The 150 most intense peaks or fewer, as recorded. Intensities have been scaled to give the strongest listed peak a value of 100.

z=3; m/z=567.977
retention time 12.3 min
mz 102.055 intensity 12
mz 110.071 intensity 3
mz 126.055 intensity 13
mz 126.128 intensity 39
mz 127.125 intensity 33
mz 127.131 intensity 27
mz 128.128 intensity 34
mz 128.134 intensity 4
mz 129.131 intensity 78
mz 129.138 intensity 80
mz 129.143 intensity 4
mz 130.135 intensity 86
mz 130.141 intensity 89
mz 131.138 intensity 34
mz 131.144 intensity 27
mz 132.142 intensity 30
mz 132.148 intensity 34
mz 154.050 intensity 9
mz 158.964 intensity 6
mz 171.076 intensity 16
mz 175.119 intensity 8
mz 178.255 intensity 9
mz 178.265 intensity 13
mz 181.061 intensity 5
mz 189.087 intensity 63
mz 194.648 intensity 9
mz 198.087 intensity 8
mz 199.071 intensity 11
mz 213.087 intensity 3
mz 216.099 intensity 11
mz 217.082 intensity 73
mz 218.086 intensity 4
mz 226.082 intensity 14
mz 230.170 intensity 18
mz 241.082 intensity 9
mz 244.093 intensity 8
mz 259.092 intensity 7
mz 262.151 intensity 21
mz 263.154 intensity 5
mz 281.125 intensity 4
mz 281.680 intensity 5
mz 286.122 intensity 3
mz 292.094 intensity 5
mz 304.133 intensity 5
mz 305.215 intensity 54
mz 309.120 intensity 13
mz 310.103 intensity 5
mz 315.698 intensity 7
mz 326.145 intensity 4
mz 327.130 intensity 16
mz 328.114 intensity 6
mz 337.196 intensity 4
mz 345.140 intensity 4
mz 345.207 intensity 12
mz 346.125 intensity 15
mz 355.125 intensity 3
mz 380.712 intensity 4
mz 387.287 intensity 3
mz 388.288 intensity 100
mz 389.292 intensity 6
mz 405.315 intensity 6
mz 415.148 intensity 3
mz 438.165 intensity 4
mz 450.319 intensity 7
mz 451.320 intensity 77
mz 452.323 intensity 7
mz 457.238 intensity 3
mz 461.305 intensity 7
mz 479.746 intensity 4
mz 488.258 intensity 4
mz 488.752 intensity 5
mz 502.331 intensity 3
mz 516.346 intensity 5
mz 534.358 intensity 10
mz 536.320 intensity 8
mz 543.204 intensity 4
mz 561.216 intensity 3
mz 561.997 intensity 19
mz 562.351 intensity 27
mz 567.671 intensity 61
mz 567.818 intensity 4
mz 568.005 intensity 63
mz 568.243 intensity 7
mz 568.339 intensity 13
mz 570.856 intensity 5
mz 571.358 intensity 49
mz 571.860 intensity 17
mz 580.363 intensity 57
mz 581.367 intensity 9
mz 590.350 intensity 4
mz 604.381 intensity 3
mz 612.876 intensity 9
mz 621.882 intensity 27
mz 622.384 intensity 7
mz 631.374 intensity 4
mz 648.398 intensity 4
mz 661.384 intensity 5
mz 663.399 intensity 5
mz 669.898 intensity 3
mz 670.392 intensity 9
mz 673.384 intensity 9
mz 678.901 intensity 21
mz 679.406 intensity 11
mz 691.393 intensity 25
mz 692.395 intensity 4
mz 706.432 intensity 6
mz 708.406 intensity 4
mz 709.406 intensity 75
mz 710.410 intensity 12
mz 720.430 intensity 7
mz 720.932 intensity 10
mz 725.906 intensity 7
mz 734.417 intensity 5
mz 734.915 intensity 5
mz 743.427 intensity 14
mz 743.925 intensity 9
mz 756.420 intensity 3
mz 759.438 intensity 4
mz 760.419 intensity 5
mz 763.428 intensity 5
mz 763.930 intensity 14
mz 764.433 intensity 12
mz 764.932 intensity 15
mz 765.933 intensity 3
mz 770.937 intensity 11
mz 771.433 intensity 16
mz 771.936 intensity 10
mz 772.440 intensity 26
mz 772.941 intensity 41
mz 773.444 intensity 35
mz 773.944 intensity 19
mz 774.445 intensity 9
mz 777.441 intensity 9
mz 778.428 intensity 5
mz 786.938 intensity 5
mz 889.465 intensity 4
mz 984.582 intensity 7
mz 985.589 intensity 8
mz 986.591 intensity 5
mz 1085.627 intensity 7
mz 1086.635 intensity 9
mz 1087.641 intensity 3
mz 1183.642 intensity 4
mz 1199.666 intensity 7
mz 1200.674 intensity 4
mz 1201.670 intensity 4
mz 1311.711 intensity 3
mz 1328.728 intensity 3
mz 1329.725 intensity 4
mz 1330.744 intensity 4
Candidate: SEENTK[TMTpro]EEK[TMTpro]
Reliability: 0.99
Chemical formula: C59[13C]14H122N14[15N]4O27; Matched intensity: 61%; Backbone bonds with an ion: 7 of 8
Ion assignments:
ion	m/z
E immonium	102.055
tag reporter	126.128
tag reporter	127.125
tag reporter	127.131
tag reporter	128.128
tag reporter	128.134
tag reporter	129.131
tag reporter	129.138
tag reporter	129.143
tag reporter	130.135
tag reporter	130.141
tag reporter	131.138
tag reporter	131.144
tag reporter	132.142
tag reporter	132.148
a(2)	189.087
internal NT-H2O	198.087
b(2)-H2O	199.071
internal NT	216.099
b(2)	217.082
b(2) M+1	218.086
internal EN-H2O	226.082
internal EE-H2O	241.082
internal EN	244.093
internal EE	259.092
y(2)-H2O²⁺	281.680
intact tag	305.215
internal ENT-H2O	327.130
b(3)-H2O	328.114
internal ENT	345.140
b(3)	346.125
y(1)	451.320
y(1) M+1	452.323
b(6)-H2O²⁺	488.258
b(6)-NH3²⁺	488.752
internal TK[TMTpro]-H2O	516.346
internal TK[TMTpro]	534.358
b(5)-H2O	543.204
b(5)	561.216
y(2)-H2O	562.351
y(4)²⁺	571.358
y(4)²⁺ M+1	571.860
y(2)	580.363
y(2) M+1	581.367
y(5)-H2O²⁺	612.876
y(5)²⁺	621.882
y(5)²⁺ M+1	622.384
internal NTK[TMTpro]	648.398
internal TK[TMTpro]E	663.399
y(6)-H2O²⁺	669.898
y(6)-NH3²⁺	670.392
y(6)²⁺	678.901
y(6)²⁺ M+1	679.406
y(3)-H2O	691.393
y(3)-H2O M+1	692.395
y(3)	709.406
y(3) M+1	710.410
y(7)-H2O²⁺	734.417
y(7)-NH3²⁺	734.915
y(7)²⁺	743.427
y(7)²⁺ M+1	743.925
internal ENTK[TMTpro]	777.441

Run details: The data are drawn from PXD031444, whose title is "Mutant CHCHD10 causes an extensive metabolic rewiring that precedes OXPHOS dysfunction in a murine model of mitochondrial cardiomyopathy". The material is from Mus musculus. Sample conditions: material: heart. Enzymatic digestion was performed using trypsin. Peptides were fragmented with HCD and the spectra were recorded on Orbitrap Fusion Lumos.